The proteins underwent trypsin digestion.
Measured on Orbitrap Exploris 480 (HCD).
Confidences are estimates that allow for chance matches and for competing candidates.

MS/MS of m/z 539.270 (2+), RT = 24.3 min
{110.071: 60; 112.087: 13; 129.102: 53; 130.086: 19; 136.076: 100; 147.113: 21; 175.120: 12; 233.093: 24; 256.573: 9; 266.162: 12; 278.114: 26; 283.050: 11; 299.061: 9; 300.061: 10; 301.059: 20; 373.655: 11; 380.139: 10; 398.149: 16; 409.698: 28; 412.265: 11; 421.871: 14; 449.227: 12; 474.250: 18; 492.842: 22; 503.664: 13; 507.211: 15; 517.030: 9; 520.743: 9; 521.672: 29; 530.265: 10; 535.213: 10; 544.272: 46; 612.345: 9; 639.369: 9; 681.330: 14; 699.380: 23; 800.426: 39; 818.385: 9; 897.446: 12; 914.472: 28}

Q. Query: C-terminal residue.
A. K = lysine.

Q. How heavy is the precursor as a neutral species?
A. 1076.525 Da, which is the difference m/z − 1.00728 multiplied by 2.

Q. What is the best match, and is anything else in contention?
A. YNTSEAHKK, very strong

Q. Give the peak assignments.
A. 110.071 [immonium H], 129.102 [y1-H2O], 130.086 [y1-NH3], 136.076 [immonium Y], 147.113 [y1], 266.162 [int(HK)], 278.114 [b2], 412.265 [y3], 449.227 [y8-NH3(2+)], 530.265 [parent-H2O(2+)], 612.345 [y5], 699.380 [y6], 800.426 [y7], 897.446 [y8-NH3], 914.472 [y8]

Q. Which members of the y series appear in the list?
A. y1, y3, y5, y6, y7 and y8.

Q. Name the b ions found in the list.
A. b2.

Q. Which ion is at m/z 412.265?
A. m/z 412.265 represents y3, namely the last 3 residues (HKK), charge 1+.

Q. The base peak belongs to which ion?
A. The ion immonium Y accounts for m/z 136.076: the immonium ion of tyrosine.